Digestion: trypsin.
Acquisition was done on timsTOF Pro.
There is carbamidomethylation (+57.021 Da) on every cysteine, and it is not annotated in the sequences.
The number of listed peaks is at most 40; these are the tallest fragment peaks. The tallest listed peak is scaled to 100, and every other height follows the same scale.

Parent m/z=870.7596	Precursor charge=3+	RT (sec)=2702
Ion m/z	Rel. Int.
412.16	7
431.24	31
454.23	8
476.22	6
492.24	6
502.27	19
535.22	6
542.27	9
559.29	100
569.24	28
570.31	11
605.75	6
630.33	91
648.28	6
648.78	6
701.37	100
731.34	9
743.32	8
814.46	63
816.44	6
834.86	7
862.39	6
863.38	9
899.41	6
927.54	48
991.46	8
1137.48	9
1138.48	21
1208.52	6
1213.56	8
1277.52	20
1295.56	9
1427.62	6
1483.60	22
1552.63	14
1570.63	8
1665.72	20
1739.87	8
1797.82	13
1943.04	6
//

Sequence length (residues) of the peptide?
Number of residues: 27.

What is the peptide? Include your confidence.
SPVSTVCMGM(ox)AASMGSLLLAAGAAGQR, 85%; else SPVSTVCM(ox)GMAASMGSLLLAAGAAGQR, 15%
Positional isomers that this scan does not fully resolve.

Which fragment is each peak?
431.24: y4, 454.23: b5-H2O, 502.27: y5, 542.27: y6-NH3, 559.29: y6, 630.33: y7, 701.37: y8, 731.34: b7, 814.46: y9, 862.39: b8, 927.54: y10, 1137.48: b11, 1208.52: b12, 1277.52: b13-H2O, 1295.56: b13, 1483.60: b15, 1552.63: b16-H2O, 1570.63: b16, 1665.72: b17-H2O

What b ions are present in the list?
b7, b8, b11, b12, b13, b15 and b16.

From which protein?
ATP-dependent Clp protease proteolytic subunit (clpP, B8GX16), residues 94 to 120.